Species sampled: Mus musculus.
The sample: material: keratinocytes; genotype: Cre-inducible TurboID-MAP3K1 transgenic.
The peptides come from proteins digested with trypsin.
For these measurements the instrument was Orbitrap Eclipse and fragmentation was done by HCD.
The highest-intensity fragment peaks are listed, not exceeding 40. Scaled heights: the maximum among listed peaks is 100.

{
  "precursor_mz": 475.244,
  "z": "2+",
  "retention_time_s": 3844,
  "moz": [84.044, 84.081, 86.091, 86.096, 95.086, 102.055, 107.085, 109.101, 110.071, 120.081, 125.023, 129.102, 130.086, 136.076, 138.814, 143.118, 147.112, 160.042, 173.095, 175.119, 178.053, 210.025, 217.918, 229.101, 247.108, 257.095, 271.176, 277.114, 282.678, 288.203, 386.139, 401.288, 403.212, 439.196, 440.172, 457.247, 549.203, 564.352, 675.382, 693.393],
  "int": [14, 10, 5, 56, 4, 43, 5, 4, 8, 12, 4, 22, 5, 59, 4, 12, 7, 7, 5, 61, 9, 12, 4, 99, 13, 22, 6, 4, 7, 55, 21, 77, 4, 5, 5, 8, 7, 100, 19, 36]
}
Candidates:
* C[Pyro-carbamidomethyl]LEYLLR, favoured, 75%
Fragment assignments:
84.04  imm. E-H2O
86.10  imm. L/I
102.06  imm. E
136.08  imm. Y
175.12  y1
229.10  a2
257.10  b2
271.18  y2-NH3
282.68  y4++
288.20  y2
386.14  b3
401.29  y3
549.20  b4
564.35  y4
675.38  y5-H2O
693.39  y5